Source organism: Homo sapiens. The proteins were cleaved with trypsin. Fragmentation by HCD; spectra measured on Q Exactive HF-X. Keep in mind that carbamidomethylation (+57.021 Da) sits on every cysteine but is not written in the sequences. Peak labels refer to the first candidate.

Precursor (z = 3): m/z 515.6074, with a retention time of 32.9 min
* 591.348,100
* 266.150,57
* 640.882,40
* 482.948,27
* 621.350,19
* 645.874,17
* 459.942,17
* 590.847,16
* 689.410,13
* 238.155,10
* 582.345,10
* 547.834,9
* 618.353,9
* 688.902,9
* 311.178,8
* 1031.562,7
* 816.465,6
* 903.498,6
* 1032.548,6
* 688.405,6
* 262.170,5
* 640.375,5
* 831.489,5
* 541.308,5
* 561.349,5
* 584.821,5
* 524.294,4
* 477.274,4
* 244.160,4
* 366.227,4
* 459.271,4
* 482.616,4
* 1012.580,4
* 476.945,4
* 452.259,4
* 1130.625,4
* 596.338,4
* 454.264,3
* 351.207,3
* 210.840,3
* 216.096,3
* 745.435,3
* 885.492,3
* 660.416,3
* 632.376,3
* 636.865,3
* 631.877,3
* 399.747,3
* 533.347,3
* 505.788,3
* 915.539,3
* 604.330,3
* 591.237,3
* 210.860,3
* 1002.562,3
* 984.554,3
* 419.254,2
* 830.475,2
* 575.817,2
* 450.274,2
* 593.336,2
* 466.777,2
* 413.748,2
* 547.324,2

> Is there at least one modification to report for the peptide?
Yes, it carries phosphorylation on S1, a heavy SILAC label on R6 and a SILAC label on K14.

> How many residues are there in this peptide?
Its length is 14 residues.

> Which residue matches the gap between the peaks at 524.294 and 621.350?
The match is proline (P): gap 97.056, residue mass 97.053.

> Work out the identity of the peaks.
- 366.227: y3 +SQK[Label:2H(4)]
- 524.294: y5 +SA
- 621.350: y6 +P
- 311.178: y6^2
- 831.489: y8 +PL
- 547.834: y10^2 +TR[Label:13C(6)]
- 591.348: y11^2 +S
- 640.882: y12^2 +V
- 689.410: y13^2 +P
- 459.942: y13^3
- 262.170: y2-17
- 419.254: y4-18
- 604.330: y6-17
- 582.345: y11-18^2
- 631.877: y12-18^2
- 266.150: b3-98
- 413.748: b8-98^2
- 505.788: b10-98^2
- 541.308: b11-98^2
- 584.821: b12-98^2
- 482.948: precursor-98^3
- 216.096: SQ internal
- 351.207: STR[Label:13C(6)] internal
- 450.274: VSTR[Label:13C(6)] internal
- 632.376: y12-18^2 iso1

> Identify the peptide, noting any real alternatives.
{"S[Phospho]PVSTR[Label:13C(6)]PLPSASQK[Label:2H(4)]": 0.99}